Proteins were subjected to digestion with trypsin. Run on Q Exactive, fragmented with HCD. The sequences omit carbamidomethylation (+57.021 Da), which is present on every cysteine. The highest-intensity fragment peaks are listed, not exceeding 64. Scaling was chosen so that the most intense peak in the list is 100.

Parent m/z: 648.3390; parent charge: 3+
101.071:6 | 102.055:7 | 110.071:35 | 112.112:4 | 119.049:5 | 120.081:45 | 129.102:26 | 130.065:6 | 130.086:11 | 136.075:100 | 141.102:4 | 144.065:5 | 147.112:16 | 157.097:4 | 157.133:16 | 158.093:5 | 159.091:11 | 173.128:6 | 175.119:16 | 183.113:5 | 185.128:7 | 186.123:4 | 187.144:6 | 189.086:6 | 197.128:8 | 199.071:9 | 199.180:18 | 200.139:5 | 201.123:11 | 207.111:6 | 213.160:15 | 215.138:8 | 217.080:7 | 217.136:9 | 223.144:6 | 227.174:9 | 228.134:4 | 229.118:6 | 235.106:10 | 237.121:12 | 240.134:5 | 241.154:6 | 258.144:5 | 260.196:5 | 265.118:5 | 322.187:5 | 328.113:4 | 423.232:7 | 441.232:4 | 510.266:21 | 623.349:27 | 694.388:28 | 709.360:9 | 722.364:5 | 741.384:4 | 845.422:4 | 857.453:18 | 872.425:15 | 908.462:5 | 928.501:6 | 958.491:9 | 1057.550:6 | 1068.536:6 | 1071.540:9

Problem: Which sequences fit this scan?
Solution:
1. GVVHTTGGYLTYALSTFR [near certain, 99%]

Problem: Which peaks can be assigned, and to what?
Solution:
175.119 → y1
322.187 → y2
423.232 → y3
510.266 → y4
623.349 → y5
694.388 → y6
857.453 → y7
958.491 → y8
157.097 → b2
709.360 → b8
872.425 → b9
158.093 → y1-NH3
1068.536 → b11-H2O
129.102 → a2
157.133 → int(AL-CO)
173.128 → int(LS-CO)
183.113 → int(LS-H2O)
185.128 → int(AL)
187.144 → int(LT-CO)
189.086 → int(ST)
197.128 → int(LT-H2O)
201.123 → int(LS)
207.111 → int(YA-CO)
215.138 → int(LT)
235.106 → int(YA)
237.121 → int(TY-CO)
265.118 → int(TY)
110.071 → Imm-H
120.081 → Imm-F
136.075 → Imm-Y

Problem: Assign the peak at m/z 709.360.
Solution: The peak at m/z 709.360 is assigned to b8, which represents the first 8 residues (GVVHTTGG), charge 1+.